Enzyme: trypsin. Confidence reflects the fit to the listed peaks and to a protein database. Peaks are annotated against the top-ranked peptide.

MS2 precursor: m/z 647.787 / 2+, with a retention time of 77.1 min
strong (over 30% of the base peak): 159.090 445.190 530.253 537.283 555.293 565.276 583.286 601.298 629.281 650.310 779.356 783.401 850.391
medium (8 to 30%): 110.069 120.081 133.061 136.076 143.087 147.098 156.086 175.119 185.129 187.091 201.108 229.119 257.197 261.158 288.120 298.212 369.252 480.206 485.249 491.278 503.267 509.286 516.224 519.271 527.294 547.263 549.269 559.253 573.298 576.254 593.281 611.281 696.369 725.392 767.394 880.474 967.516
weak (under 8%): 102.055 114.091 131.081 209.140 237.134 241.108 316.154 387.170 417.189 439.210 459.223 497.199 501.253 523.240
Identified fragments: y1 = 175.12 | y4 = 480.21 | y6 = 650.31 | y7 = 779.36 | y8 = 850.39 | b3 = 445.19 | b4 = 516.22 | a3 = 417.19 | imm(E) = 102.06 | imm(F) = 120.08 | imm(W) = 159.09
Possible sequences:
  (pyro)-QFWAEGICAMR (confident)
PTMs: cyclisation to pyroglutamate on the N-terminus
Elemental formula: C58H83N15O15S2
Calculated mass: 1293.5634 Da
Bond coverage: 5 of 10
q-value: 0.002
Neutral mass: 1293.559 Da
Order not fixed by the main ion series: Q1-W3, G6-I7, C8-M10